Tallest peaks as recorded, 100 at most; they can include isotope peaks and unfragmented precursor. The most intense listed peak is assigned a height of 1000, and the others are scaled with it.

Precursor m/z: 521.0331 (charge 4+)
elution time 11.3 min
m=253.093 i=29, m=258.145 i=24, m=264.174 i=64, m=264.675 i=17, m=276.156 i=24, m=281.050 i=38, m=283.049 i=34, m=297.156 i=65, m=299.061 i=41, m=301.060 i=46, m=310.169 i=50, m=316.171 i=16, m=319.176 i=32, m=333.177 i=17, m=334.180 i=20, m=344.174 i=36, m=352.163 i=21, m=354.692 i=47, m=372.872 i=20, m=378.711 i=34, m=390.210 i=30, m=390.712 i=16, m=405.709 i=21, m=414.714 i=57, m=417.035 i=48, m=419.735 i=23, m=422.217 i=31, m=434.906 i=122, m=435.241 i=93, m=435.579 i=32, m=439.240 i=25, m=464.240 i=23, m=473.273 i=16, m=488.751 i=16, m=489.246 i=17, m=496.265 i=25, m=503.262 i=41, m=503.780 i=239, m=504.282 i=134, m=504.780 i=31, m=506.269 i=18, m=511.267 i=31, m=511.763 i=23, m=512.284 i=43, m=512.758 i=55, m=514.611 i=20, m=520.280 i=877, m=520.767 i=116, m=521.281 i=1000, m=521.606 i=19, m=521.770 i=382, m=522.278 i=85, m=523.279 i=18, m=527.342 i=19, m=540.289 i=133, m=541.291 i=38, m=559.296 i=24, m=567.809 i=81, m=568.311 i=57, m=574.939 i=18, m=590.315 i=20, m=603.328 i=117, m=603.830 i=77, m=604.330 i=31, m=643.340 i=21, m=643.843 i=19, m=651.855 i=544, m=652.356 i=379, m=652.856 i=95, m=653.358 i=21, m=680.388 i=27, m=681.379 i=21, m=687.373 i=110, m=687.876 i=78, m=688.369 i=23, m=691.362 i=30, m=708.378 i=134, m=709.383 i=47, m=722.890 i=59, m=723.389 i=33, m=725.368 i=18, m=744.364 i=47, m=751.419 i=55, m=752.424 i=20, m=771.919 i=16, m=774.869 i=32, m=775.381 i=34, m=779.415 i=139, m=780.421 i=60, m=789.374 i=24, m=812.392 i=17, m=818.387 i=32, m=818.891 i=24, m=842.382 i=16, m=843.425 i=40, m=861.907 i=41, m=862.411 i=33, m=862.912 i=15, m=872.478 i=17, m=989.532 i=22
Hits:
1) NRPATPAAPAQPAGPRPNAAR - 99%
Modifications: none; Precursor error: -0.3 ppm; Intensity explained: 47%; Backbone bonds with an ion: 9 of 20; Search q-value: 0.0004; Organism: Myxococcus xanthus; Order taken from the database: N1-A4, P12-A13, G14-R21
Fragment matches: 651.855: y13++; 652.356: y13++ iso1; 503.780: y10++; 779.415: b8; 504.282: y10++ iso1; 708.378: b7; 540.289: b5; 434.906: y13+++; 603.328: y12++; 687.373: y14++; 652.856: y13++ iso2; 435.241: y13+++ iso1; 567.809: y11++; 687.876: y14++ iso1; 603.830: y12++ iso1; 297.156: int(PAQ); 780.421: b8 iso1; 722.890: y15++; 568.311: y11++ iso1; 751.419: a8; 310.169: b6-H2O++; 709.383: b7 iso1; 354.692: b7++; 541.291: b5 iso1; 723.389: y15++ iso1; 319.176: b6++; 435.579: y13+++ iso2; 422.217: b4-NH3; 504.780: y10++ iso2; 604.330: y12++ iso2; 511.267: y5-NH3; 390.210: b8++; 680.388: a7; 439.240: b4; 559.296: y11-NH3++; 419.735: y8++; 989.532: y10-NH3; 653.358: y13++ iso3; 643.340: y13-NH3++; 514.611: y16+++; 752.424: a8 iso1; 643.843: y13-NH3++ iso1; 390.712: b8++ iso1

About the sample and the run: Sample organism: Myxococcus xanthus. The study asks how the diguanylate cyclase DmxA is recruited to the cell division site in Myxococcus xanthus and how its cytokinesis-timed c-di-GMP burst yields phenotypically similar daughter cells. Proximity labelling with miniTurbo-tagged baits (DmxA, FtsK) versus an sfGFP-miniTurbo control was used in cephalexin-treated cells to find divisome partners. Proteolysis: trypsin. For these measurements the instrument was Orbitrap Exploris 480 and fragmentation was done by HCD.